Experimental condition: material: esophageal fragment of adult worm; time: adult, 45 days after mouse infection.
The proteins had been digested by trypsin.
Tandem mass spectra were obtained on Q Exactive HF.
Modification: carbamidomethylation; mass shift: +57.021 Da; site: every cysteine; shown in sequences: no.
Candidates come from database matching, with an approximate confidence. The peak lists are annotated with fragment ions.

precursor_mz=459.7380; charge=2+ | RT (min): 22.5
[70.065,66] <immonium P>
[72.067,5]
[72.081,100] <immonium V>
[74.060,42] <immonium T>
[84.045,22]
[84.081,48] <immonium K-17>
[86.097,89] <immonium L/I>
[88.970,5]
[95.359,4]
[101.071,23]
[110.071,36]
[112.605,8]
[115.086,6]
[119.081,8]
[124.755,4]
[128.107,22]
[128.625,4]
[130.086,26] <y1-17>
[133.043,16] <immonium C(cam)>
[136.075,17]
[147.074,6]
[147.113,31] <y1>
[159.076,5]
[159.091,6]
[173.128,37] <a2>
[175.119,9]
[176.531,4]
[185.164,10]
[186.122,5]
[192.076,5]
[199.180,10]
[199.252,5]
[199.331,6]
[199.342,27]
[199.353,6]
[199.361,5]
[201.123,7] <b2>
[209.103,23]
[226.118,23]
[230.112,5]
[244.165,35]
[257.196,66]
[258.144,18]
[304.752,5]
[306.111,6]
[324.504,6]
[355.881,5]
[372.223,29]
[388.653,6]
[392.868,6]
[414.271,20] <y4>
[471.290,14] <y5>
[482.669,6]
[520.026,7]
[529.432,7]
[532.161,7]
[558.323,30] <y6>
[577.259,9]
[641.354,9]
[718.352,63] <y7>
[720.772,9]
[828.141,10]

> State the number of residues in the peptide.
Number of residues: 9.

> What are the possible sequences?
VTCSGPGLK - 99%

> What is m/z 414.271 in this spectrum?
That peak, m/z 414.271, is y4: the last 4 residues (PGLK), charge 1+.

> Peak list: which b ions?
b2.